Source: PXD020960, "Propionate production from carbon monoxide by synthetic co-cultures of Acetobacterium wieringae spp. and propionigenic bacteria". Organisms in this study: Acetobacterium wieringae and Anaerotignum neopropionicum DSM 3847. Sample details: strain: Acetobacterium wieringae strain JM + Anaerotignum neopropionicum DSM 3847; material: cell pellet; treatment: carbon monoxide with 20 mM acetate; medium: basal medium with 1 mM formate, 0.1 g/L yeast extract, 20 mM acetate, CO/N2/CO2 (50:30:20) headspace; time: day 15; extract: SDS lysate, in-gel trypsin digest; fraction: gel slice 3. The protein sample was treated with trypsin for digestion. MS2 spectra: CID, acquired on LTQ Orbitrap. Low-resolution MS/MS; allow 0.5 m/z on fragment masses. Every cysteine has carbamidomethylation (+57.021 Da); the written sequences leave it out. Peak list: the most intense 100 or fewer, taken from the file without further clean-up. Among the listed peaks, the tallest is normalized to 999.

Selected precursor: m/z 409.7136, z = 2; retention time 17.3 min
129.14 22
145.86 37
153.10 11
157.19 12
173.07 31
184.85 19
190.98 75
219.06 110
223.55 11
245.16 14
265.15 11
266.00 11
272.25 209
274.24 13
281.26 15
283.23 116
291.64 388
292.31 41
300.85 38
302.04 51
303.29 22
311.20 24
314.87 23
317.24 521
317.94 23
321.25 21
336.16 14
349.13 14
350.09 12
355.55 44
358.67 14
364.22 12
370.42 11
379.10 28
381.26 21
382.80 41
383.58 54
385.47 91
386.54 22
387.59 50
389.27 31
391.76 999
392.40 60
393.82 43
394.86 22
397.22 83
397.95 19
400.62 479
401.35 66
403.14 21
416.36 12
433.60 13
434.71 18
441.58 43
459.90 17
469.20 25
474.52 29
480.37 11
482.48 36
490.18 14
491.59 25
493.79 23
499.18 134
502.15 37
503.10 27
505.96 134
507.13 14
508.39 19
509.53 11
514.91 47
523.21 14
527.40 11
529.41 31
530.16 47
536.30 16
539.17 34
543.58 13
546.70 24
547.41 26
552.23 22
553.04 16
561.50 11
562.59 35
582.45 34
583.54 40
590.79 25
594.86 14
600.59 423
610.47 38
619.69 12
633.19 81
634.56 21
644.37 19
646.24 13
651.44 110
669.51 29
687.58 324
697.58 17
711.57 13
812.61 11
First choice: MSTNLPR (confident)
PTMs: none; Chemical formula: C33H59N11O11S; Precursor mass error: +1.3 ppm; Matched intensity: 31%; Bonds covered: 5 of 6; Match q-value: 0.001
Annotation: 400.62 is prec-H2O++; 600.59 is y5; 687.58 is y6; 272.25 is y2; 499.18 is y4; 219.06 is b2; 385.47 is y3; 482.48 is y4-NH3; 582.45 is y5-H2O; 529.41 is b5-H2O; 669.51 is y6-H2O; 547.41 is b5; 386.54 is y3 iso1